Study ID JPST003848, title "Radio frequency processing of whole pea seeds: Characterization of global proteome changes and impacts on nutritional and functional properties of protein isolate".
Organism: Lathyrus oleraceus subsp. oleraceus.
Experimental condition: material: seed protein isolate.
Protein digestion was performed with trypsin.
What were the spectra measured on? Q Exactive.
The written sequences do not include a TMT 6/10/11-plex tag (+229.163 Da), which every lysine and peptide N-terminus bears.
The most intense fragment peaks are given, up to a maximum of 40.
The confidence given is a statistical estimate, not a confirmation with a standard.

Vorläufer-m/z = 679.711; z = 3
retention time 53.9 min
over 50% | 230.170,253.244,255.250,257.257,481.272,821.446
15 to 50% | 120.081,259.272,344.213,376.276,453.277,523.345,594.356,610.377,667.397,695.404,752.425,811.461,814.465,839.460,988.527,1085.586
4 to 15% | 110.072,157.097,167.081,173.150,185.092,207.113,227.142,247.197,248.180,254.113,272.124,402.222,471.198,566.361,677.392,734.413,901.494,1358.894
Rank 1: NHLTGSIPSSFGSFK, 0.99
PTMs: only the fixed ones
Monoisotopic mass: 2036.1097 Da
Explained intensity: 71%
Backbone bonds with an ion: 14 of 14
Order not shown by the fragments: none
Annotation: 110.072 [imm(H)]; 120.081 [imm(F)]; 157.097 [PS-CO internal]; 167.081 [PS-H2O internal]; 185.092 [PS internal]; 230.170 [tag ion]; 254.113 [PSS-H2O internal]; 272.124 [PSS internal]; 344.213 [b1]; 376.276 [y1]; 453.277 [a2]; 481.272 [b2]; 523.345 [y2]; 566.361 [a3]; 594.356 [b3]; 610.377 [y3]; 667.397 [y4]; 677.392 [b4-H2O]; 695.404 [b4]; 734.413 [b5-H2O]; 752.425 [b5]; 811.461 [a6]; 814.465 [y5]; 821.446 [b6-H2O]; 839.460 [b6]; 901.494 [y6]; 988.527 [y7]; 1085.586 [y8]